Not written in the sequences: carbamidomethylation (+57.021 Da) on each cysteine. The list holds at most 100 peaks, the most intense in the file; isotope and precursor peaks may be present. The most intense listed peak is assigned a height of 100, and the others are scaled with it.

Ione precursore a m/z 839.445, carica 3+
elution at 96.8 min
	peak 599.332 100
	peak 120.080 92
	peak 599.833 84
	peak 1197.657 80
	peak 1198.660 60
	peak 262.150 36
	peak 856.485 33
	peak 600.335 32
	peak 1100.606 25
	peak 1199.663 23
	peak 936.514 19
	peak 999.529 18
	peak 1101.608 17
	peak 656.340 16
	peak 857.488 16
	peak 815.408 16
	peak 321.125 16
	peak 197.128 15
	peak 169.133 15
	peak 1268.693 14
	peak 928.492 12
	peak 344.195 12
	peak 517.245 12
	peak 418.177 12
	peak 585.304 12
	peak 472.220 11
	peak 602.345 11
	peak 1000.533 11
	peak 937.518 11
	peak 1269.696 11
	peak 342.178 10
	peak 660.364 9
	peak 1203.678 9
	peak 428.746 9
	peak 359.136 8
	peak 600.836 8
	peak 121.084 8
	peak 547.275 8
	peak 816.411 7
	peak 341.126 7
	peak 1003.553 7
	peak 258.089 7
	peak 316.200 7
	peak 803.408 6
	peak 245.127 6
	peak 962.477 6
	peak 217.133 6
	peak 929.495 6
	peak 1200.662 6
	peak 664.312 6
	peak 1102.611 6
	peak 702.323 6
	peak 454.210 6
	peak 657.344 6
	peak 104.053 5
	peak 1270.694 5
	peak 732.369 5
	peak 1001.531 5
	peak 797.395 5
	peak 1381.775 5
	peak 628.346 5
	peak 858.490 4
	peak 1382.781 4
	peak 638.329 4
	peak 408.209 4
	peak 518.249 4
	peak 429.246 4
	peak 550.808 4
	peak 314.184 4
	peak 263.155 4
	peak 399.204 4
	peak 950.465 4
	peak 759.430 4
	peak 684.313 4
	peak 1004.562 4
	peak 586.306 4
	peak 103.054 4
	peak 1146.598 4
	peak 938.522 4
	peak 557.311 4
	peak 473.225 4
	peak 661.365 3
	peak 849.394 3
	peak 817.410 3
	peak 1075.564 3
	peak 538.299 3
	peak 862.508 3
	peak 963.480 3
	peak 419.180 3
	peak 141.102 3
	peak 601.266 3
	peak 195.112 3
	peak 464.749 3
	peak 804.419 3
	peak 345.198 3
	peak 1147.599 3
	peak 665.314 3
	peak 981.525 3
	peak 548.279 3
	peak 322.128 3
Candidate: (+42.01)-MFPVFPCTLLAPPFPVLGLDSR (prob. 90%)
Calculated mass: 2515.3007 Da
Share of listed intensity explained: 79%
Backbone bonds with an ion: 13 of 21
Protein: Myc-associated zinc finger protein (MAZ, P56270)
Residues: 1-22
Taxon: Homo sapiens
Precursor neutral mass: 2515.313 Da
What each peak is:
* 104.053 = Imm-M
* 120.080 = Imm-F
* 121.084 = Imm-F isotope
* 169.133 = internal PV-CO
* 195.112 = internal PP
* 197.128 = internal PV
* 217.133 = internal FP-CO
* 245.127 = internal FP
* 258.089 = internal PC
* 262.150 = y2
* 263.155 = y2 isotope
* 321.125 = b2
* 322.128 = b2 isotope
* 341.126 = internal PCT-H2O
* 342.178 = internal PPF
* 344.195 = internal FPV
* 345.198 = internal FPV isotope
* 359.136 = internal PCT
* 418.177 = b3
* 419.180 = b3 isotope
* 428.746 = y8^2
* 429.246 = y8^2 isotope
* 472.220 = internal PCTL
* 473.225 = internal PCTL isotope
* 517.245 = b4
* 518.249 = b4 isotope
* 538.299 = internal PPFPV
* 550.808 = y10^2
* 585.304 = internal PCTLL
* 586.306 = internal PCTLL isotope
* 599.332 = y11^2
* 599.833 = y11^2 isotope
* 600.335 = y11^2 2nd isotope
* 600.836 = y11^2 3rd isotope
* 656.340 = internal PCTLLA
* 657.344 = internal PCTLLA isotope
* 660.364 = y6
* 661.365 = y6 isotope
* 664.312 = b5
* 665.314 = b5 isotope
* 702.323 = internal PVFPCT
* 759.430 = y7
* 856.485 = y8
* 857.488 = y8 isotope
* 858.490 = y8 2nd isotope
* 1003.553 = y9
* 1004.562 = y9 isotope
* 1100.606 = y10
* 1101.608 = y10 isotope
* 1102.611 = y10 2nd isotope
* 1197.657 = y11
* 1198.660 = y11 isotope
* 1199.663 = y11 2nd isotope
* 1200.662 = y11 3rd isotope
* 1268.693 = y12
* 1269.696 = y12 isotope
* 1270.694 = y12 2nd isotope
* 1381.775 = y13
* 1382.781 = y13 isotope

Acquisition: The sample originates from Homo sapiens. For digestion, trypsin was used. Ion dissociation was performed by HCD.